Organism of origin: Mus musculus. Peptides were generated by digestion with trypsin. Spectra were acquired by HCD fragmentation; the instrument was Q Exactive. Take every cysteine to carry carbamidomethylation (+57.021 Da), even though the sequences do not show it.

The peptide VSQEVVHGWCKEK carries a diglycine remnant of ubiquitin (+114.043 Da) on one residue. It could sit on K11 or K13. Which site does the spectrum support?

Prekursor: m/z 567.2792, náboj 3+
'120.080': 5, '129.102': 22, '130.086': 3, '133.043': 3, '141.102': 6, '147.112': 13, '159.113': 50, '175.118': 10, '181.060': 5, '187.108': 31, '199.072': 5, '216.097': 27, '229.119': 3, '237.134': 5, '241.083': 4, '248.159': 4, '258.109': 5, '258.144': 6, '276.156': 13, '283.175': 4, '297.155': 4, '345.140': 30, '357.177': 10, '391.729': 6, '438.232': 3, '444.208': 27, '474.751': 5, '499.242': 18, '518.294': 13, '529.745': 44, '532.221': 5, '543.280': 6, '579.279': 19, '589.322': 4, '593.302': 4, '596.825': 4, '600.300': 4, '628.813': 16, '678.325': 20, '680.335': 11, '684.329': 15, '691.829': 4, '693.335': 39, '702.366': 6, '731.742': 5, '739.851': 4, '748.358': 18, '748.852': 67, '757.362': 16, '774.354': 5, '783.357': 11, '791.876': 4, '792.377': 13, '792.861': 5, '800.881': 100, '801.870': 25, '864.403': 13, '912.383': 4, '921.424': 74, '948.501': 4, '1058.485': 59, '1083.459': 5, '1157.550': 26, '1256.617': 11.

VSQEVVHGWCK[+114.0429]EK, modified at K11. The observation of y1 at 147.112 and y2 at 276.156 is consistent with K11 and inconsistent with K13.

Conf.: 0.99
Explained peaks:
  129.102 y1-H2O
  130.086 y1-NH3
  133.043 imm(C(cam))
  147.112 y1
  159.113 a2
  187.108 b2
  216.097 int. SQ
  229.119 int. EV
  237.134 int. VH
  258.109 int. QE
  258.144 y2-H2O
  276.156 y2
  297.155 b3-H2O
  345.140 int. SQE
  357.177 int. QEV
  444.208 b4
  518.294 y3
  529.745 y7^2
  532.221 int. CK[+114.0429]E
  543.280 b5
  579.279 y8^2
  628.813 y9^2
  678.325 y4
  684.329 y10-H2O^2
  693.335 y10^2
  748.358 y11-H2O^2
  748.852 y11-NH3^2
  757.362 y11^2
  791.876 y12-H2O^2
  800.881 y12^2
  864.403 y5
  921.424 y6
  1058.485 y7
  1157.550 y8
  1256.617 y9